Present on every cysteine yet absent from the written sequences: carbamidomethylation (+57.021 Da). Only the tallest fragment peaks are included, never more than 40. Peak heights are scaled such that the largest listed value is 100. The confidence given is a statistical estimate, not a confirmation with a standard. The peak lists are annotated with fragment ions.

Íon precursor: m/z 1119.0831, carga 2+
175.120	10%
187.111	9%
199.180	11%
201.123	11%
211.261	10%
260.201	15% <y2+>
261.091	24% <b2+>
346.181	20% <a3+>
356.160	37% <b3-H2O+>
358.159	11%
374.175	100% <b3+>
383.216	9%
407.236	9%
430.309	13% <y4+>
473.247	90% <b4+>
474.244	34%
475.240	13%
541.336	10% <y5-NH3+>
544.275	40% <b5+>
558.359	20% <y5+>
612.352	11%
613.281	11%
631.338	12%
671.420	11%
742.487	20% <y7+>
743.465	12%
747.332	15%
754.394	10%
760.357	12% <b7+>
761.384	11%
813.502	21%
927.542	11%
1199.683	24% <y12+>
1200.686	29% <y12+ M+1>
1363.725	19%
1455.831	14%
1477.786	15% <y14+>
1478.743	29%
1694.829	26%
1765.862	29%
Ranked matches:
- (+27.99)-MTLVASEDYGDTLAAIQGLLK: high
Mods: formylation on the N-terminus
Intensity explained: 56%
Observed mass: 2236.152 Da
Residues the ladder does not order: M1-T2, S6-E7, D8-Y9, G10-A14, A15-I16, G18-L19, L20-K21

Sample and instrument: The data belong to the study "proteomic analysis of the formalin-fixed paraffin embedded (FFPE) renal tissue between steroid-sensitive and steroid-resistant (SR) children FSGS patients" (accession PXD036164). The analysed material came from Homo sapiens. Conditions of this sample: material: kidney biopsy, formalin-fixed paraffin-embedded; clinical group: focal segmental glomerulosclerosis (children). The protease used was trypsin. Instrument: Q Exactive HF, HCD.